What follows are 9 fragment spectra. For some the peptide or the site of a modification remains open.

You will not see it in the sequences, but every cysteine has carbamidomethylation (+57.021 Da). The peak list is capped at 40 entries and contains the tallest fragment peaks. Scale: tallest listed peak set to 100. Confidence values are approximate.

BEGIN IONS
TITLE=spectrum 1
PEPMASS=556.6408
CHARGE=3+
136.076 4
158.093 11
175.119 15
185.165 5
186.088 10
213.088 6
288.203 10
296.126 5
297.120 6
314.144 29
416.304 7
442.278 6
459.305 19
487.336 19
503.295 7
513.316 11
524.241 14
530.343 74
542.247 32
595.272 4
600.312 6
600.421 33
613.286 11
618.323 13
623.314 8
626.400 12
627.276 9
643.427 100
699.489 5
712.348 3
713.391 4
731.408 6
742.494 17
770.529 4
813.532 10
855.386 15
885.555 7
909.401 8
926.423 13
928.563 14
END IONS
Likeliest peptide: NAQPDTLDAVLAK[Carbamyl]LR
Conf.: strong, 90%
Also possible: -
Share of listed intensity explained: 74% | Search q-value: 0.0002 | Order not fixed by the main ion series: N1-A2, P4-T6
Marked peaks: 643.427 [y_5] | 530.343 [y_4] | 542.247 [int. PDTLD] | 314.144 [b_3] | 459.305 [y_3] | 742.494 [y_6] | 175.119 [y_1] | 855.386 [b_8] | 928.563 [y_8] | 926.423 [b_9] | 626.400 [y_5-NH3] | 513.316 [y_4-NH3] | 613.286 [int. PDTLDA] | 158.093 [a_2] | 288.203 [y_2] | 186.088 [b_2] | 813.532 [y_7] | 627.276 [b_6] | 909.401 [b_9-NH3] | 213.088 [int. PD] | 297.120 [b_3-NH3] | 442.278 [y_3-NH3]

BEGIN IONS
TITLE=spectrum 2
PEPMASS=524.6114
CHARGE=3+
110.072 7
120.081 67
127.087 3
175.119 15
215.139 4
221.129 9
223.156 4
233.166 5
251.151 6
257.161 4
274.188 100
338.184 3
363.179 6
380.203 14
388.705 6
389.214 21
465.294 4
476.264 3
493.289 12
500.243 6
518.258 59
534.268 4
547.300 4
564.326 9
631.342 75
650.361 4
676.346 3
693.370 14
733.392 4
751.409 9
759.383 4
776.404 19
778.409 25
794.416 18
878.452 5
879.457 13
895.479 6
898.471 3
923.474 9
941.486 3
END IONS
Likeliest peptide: AK[Carbamyl]HIAETFLEDVR
Conf.: strong, 85%
Also possible: -
Share of listed intensity explained: 90% | Order not fixed by the main ion series: A1-H3
Marked peaks: 274.188 [y_2] | 631.342 [y_5] | 120.081 [imm F] | 518.258 [y_4] | 778.409 [y_6] | 389.214 [y_3] | 776.404 [b_7-H2O] | 794.416 [b_7] | 175.119 [y_1] | 693.370 [b_6] | 380.203 [b_3] | 879.457 [y_7] | 493.289 [b_4] | 923.474 [b_8-H2O] | 564.326 [b_5] | 110.072 [imm H] | 363.179 [b_3-NH3] | 388.705 [b_7-H2O 2+] | 500.243 [y_4-H2O] | 251.151 [int. HI] | 223.156 [int. HI-CO] | 547.300 [b_5-NH3] | 257.161 [y_2-NH3] | 465.294 [a_4] | 476.264 [b_4-NH3] | 338.184 [b_6-H2O 2+] | 676.346 [b_6-NH3] | 941.486 [b_8]

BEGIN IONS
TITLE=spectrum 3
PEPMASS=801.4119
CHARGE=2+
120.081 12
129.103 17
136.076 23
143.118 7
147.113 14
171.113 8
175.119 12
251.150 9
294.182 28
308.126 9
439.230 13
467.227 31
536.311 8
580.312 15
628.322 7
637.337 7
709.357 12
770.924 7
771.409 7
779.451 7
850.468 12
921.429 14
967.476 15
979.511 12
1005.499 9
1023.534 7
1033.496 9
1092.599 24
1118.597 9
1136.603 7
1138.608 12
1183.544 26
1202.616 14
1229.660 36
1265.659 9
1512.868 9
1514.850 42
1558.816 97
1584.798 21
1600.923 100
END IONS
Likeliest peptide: [Carbamyl]-DTLHLEGKELEFK
Conf.: weak, 45%
Also possible: DTLHLEGK[Carbamyl]ELEFK - very weak, 15%
Marked peaks (best match): 1229.660 [y_10] | 294.182 [y_2] | 1092.599 [y_9] | 129.103 [y_1-H2O] | 147.113 [y_1] | 979.511 [y_8] | 850.468 [y_7] | 120.081 [imm F] | 536.311 [y_4]

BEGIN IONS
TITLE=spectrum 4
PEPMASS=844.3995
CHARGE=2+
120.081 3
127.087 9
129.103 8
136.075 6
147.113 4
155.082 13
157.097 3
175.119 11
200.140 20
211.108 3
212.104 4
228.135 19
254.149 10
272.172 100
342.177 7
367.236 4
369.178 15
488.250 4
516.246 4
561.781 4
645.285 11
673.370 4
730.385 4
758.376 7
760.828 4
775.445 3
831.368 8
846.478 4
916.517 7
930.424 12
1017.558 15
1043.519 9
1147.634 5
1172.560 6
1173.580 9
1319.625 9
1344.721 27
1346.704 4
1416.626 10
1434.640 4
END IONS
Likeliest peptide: PGVDFEIVNNESDPR
Conf.: very strong, 99%
Also possible: -
Share of listed intensity explained: 62% | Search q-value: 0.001 | Order not fixed by the main ion series: P1-G2, N9-D13
Marked peaks: 272.172 [y_2] | 369.178 [b_4] | 155.082 [b_2] | 930.424 [y_8] | 175.119 [y_1] | 645.285 [b_6] | 1416.626 [b_13] | 254.149 [b_3] | 1043.519 [y_9] | 127.087 [a_2] | 1319.625 [y_11] | 831.368 [y_7] | 129.103 [int. GV-CO] | 758.376 [b_7] | 1172.560 [y_10] | 516.246 [b_5] | 488.250 [a_5] | 1434.640 [y_12] | 120.081 [imm F] | 157.097 [int. GV]

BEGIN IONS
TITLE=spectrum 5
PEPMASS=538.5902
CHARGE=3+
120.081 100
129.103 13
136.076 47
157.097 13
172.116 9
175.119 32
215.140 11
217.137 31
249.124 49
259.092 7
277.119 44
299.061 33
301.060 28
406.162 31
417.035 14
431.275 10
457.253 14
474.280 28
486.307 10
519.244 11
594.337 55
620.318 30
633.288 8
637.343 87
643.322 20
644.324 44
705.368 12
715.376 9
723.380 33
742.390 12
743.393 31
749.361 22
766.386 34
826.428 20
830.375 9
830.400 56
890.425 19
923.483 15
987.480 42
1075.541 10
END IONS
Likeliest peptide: FEELNNTEYQK[Carbamyl]R
Conf.: strong, 90%
Also possible: -
Share of listed intensity explained: 50% | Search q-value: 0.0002 | Order not fixed by the main ion series: F1-E2, N6-T7, Q10-K11
Marked peaks: 120.081 [imm F] | 637.343 [y_4] | 249.124 [a_2] | 136.076 [imm Y] | 277.119 [b_2] | 766.386 [y_5] | 175.119 [y_1] | 406.162 [b_3] | 620.318 [y_4-NH3] | 474.280 [y_3] | 749.361 [y_5-NH3] | 457.253 [y_3-NH3] | 519.244 [b_4] | 830.375 [b_7-H2O] | 633.288 [b_5] | 259.092 [int. EE]

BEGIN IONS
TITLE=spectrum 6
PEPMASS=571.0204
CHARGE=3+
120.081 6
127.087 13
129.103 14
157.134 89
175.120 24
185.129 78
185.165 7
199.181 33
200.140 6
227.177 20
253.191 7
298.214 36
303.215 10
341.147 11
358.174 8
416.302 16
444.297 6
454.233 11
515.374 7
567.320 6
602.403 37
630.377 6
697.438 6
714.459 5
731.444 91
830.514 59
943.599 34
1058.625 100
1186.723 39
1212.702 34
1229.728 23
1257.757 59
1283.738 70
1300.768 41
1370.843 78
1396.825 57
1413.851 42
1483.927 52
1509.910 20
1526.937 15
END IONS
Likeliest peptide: ALILAK[Carbamyl]DLVESVLKR
Conf.: strong, 90%
Also possible: -
Share of listed intensity explained: 74% | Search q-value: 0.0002 | Order not fixed by the main ion series: A1-L2
Marked peaks: 1058.625 [y_9] | 731.444 [y_6] | 157.134 [a_2] | 185.129 [b_2] | 1283.738 [y_11-NH3] | 830.514 [y_7] | 1396.825 [y_12-NH3] | 1413.851 [y_12] | 1300.768 [y_11] | 602.403 [y_5] | 298.214 [b_3] | 943.599 [y_8] | 1212.702 [y_10-NH3] | 199.181 [int. LI-CO] | 175.120 [y_1] | 1229.728 [y_10] | 227.177 [int. LI] | 1509.910 [y_13-NH3] | 416.302 [y_3] | 1526.937 [y_13] | 303.215 [y_2] | 358.174 [int. AK[Carbamyl]D] | 515.374 [y_4] | 200.140 [y_3-NH3 2+]

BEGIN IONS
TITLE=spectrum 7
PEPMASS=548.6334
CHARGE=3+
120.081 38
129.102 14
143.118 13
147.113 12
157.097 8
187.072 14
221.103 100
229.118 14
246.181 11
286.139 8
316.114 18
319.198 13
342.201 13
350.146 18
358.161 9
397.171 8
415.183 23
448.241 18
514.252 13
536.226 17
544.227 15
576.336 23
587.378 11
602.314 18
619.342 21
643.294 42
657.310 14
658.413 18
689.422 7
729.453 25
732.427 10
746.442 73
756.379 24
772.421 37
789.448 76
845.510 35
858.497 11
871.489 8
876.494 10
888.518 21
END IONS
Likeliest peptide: VGEEVEIVGIK[Carbamyl]ETAK
Conf.: strong, 90%
Also possible: -
Share of listed intensity explained: 50% | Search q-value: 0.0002 | Order not fixed by the main ion series: V1-G2, T13-A14
Marked peaks: 789.448 [y_7] | 643.294 [b_6] | 772.421 [y_7-NH3] | 756.379 [b_7] | 415.183 [b_4] | 888.518 [y_8] | 619.342 [y_5] | 602.314 [y_5-NH3] | 316.114 [int. GEE] | 448.241 [y_4] | 187.072 [int. GE] | 129.102 [a_2] | 229.118 [int. EV] | 342.201 [int. VEI] | 319.198 [y_3] | 514.252 [b_5] | 147.113 [y_1] | 732.427 [y_6] | 358.161 [int. EEV] | 286.139 [b_3] | 157.097 [b_2] | 397.171 [b_4-H2O] | 871.489 [y_8-NH3]

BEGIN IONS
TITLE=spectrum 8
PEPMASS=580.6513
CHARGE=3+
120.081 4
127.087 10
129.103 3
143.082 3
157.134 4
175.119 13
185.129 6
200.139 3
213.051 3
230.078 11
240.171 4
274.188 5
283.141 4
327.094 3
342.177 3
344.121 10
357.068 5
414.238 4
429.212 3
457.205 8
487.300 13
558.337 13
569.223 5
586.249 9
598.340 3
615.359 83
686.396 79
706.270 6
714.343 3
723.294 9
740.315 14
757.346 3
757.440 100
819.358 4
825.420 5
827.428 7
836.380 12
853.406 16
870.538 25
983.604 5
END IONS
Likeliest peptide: DNNLEK[Carbamyl]IIAAGANVVR
Conf.: strong, 90%
Also possible: -
Share of listed intensity explained: 77% | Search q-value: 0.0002 | Order not fixed by the main ion series: D1-N2, N13-V14
Marked peaks: 757.440 [y_8] | 615.359 [y_6] | 686.396 [y_7] | 853.406 [b_7-NH3] | 487.300 [y_4] | 558.337 [y_5] | 175.119 [y_1] | 230.078 [b_2] | 344.121 [b_3] | 586.249 [b_5] | 457.205 [b_4] | 185.129 [int. IA] | 983.604 [y_10] | 274.188 [y_2] | 569.223 [b_5-NH3] | 157.134 [int. IA-CO] | 414.238 [int. LEK[Carbamyl]] | 757.346 [b_6] | 429.212 [a_4] | 143.082 [int. AA] | 342.177 [int. NNL] | 327.094 [b_3-NH3] | 213.051 [b_2-NH3]

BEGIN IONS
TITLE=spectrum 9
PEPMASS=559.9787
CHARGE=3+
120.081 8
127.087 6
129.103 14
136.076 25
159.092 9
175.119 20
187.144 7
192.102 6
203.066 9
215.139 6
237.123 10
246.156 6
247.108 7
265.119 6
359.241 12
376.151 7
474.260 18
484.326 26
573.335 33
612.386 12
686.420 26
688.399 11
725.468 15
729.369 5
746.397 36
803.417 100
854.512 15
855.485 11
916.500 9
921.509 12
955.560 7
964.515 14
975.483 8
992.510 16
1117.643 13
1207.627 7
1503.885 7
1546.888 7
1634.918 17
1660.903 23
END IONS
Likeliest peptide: MK[Carbamyl]ERPIGHLVDALR
Conf.: moderate, 70%
Also possible: [Carbamyl]-MKERPIGHLVDALR - very weak, 20%
Marked peaks (best match): 573.335 [y_5] | 686.420 [y_6] | 175.119 [y_1] | 992.510 [b_8] | 964.515 [a_8] | 359.241 [y_3] | 688.399 [y_12 2+] | 975.483 [b_8-NH3] | 1546.888 [y_13]

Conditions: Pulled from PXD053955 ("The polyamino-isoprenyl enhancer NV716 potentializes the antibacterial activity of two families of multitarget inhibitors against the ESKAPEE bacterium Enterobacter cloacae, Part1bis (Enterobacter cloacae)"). The sample was sourced from Enterobacter cloacae. Peptides were generated by digestion with trypsin. These spectra were measured on Q Exactive Plus. Fragment m/z values are singly charged equivalents where a charge could be assigned, and as recorded otherwise.